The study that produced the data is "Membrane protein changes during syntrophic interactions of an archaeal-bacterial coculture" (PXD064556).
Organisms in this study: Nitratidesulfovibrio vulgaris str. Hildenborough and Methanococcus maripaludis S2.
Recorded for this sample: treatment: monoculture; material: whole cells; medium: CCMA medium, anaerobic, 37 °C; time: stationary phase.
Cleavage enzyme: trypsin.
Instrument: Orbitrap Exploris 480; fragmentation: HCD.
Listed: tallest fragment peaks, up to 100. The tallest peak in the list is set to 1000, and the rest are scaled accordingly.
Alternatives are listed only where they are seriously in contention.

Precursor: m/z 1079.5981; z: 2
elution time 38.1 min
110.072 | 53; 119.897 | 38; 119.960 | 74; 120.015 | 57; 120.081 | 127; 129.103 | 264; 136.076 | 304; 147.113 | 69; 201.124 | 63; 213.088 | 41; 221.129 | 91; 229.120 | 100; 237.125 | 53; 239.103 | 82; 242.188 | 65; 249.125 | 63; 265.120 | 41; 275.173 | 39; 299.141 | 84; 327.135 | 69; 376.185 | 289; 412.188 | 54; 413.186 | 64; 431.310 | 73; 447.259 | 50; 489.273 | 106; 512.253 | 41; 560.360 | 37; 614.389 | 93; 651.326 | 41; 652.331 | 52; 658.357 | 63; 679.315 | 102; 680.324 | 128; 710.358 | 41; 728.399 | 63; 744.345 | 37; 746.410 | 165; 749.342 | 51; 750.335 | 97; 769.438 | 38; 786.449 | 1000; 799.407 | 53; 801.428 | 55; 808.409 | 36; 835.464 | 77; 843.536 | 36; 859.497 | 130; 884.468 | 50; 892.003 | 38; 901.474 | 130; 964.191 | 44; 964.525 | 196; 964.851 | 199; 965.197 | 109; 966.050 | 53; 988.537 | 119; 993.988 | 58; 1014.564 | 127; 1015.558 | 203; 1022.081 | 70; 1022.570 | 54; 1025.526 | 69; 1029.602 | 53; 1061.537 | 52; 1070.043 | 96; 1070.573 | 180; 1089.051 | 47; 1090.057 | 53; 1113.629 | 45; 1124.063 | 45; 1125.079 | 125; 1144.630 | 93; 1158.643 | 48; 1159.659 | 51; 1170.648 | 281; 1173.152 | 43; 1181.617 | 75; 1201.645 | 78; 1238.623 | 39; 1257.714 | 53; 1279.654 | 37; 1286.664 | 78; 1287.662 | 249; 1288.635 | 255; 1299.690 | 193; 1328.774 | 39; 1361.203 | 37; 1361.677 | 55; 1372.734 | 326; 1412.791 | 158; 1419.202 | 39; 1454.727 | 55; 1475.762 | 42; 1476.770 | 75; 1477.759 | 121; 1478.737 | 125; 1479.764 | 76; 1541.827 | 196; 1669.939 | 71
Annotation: 147.113 y1 | 431.310 y3 | 560.360 y4 | 786.449 y6 | 901.474 y7 | 1014.564 y8 | 1113.629 y9 | 1170.648 y10 | 1299.690 y11 | 1412.791 y12 | 1541.827 y13 | 1669.939 y14 | 835.464 y14++ | 892.003 y15++ | 1022.081 y17++ | 229.120 b2 | 376.185 b3 | 489.273 b4 | 746.410 b6 | 859.497 b7 | 988.537 b8 | 1144.630 b10 | 1257.714 b11 | 1372.734 b12 | 129.103 y1-H2O | 728.399 b6-H2O | 201.124 a2 | 213.088 internal-DP | 242.188 internal-LK | 120.081 F immonium
Peptide call: DIFLKELEGVIDPEEKRK, very high
Formula: C97H160N24O31 | Theoretical neutral mass: 2157.1681 Da | Share of listed intensity explained: 45% | Cleavages seen: 15 of 17 | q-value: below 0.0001 | Organism: Methanococcus maripaludis